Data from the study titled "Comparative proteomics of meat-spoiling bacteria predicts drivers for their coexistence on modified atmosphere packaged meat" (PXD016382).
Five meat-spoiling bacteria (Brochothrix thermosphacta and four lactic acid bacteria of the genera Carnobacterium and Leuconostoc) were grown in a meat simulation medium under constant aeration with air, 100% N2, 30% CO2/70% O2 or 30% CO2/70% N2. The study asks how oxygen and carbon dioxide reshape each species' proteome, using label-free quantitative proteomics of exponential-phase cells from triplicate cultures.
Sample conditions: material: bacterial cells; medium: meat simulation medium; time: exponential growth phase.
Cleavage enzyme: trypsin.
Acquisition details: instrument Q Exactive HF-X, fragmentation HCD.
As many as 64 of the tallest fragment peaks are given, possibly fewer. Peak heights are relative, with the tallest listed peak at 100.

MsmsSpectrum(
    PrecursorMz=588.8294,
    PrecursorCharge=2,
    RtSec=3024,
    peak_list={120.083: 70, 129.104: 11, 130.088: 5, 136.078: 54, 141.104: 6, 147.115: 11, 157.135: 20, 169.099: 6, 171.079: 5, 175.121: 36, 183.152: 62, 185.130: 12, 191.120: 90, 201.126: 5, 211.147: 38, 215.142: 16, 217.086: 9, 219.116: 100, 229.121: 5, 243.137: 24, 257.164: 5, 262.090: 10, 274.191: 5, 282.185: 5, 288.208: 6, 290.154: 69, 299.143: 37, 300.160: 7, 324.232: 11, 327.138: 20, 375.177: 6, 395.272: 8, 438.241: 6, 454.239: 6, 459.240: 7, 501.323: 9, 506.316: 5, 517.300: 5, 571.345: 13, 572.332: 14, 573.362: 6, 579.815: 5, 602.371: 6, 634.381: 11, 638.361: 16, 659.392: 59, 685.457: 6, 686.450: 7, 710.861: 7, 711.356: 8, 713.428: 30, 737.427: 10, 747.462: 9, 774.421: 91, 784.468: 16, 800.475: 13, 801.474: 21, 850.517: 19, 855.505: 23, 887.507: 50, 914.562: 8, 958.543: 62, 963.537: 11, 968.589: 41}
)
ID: YYLVSLYQK
Chance of being right: 0.90
Elemental formula: C58H85N11O15 | Error: +18.3 ppm | Taxon: Leuconostoc gasicomitatum | Precursor neutral mass: 1175.644 Da | Order taken from the database: S5-L6, Y7-Q8
What each peak is:
* 129.10 = y1-H2O
* 130.09 = y1-NH3
* 136.08 = imm(Y)
* 147.12 = y1
* 257.16 = y2-H2O
* 299.14 = a2
* 327.14 = b2
* 438.24 = y3
* 638.36 = y5
* 737.43 = y6
* 850.52 = y7